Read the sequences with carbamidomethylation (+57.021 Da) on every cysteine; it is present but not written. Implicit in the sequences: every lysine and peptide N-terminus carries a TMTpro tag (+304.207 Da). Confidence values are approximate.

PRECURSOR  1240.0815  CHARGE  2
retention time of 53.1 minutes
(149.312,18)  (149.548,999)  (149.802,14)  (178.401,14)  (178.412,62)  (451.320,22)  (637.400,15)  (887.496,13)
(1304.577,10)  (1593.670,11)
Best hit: SSSFSSWDDSSDSYWK
Probability correct: 0.60
Also possible: anything else, 0.40
Annotated peaks: [(451.320, "y(1)"), (637.400, "y(2)"), (887.496, "y(4)")]

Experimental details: Taxonomy: Homo sapiens. Sample conditions: strain: HCT116; material: cell lysate; extract: soluble fraction after 48-58 °C heat gradient; multiplexed treatments: water control, O-acetyl-ADP-ribose, ADP-ribose, nicotinamide, NAD, AMP (1 mM each). Peptides were produced with trypsin as the protease. Data were collected with HCD fragmentation on Orbitrap Fusion Lumos.